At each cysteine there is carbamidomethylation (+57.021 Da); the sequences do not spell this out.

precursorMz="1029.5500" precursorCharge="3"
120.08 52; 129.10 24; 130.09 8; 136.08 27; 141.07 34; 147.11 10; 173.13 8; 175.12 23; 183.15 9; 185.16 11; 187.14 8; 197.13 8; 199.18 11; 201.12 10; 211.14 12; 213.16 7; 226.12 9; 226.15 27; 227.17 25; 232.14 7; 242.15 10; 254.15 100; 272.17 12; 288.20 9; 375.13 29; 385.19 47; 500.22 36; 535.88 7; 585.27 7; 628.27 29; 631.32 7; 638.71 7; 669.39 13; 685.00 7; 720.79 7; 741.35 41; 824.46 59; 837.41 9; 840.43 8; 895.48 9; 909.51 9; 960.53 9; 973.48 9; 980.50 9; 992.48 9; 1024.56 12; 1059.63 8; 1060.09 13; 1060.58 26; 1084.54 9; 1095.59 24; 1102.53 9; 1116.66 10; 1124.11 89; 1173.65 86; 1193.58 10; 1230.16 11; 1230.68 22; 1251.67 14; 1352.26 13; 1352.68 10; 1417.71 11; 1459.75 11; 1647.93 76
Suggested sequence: [Carbamyl]-PIMDQLVGAAETGIPFSSLGPQAHLRPLK
Certainty: very strong, 99%
Modified residues: carbamylation on the N-terminus
Explained intensity: 70%
Bonds covered: 15 of 28
Protein: T-box transcription factor TBX3 (TBX3, O15119)
Position in protein: 63-91
Taxon: Homo sapiens
Order taken from the database: E11-T12, G13-I14, P15-L19, P21-L28
Fragment annotation:
120.08 imm. F
129.10 y1-H2O
130.09 y1-NH3
141.07 b1
147.11 y1
173.13 internal SL-CO
183.15 internal IP-CO
185.16 internal LV-CO
201.12 internal SL
211.14 internal IP
213.16 internal LV
226.12 internal PQ
226.15 a2
242.15 internal QL
254.15 b2
375.13 internal MDQ
385.19 b3
500.22 b4
628.27 b5
741.35 b6
824.46 y15++
840.43 b7
909.51 y17++
1024.56 y19++
1059.63 y9
1060.09 y20++
1095.59 y21++
1116.66 y10
1124.11 y22++
1173.65 y23++
1647.93 y15

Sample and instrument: Species of origin: Homo sapiens. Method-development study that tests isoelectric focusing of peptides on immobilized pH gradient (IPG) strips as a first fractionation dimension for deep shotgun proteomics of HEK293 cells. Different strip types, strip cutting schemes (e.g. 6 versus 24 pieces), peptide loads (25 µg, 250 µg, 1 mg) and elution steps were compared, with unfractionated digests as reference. Sample conditions: run type: fraction series; strain: HEK293; material: cells; dose: 1 mg peptide; fraction: 03. The digest was prepared with trypsin. The peptide ions were fragmented by HCD.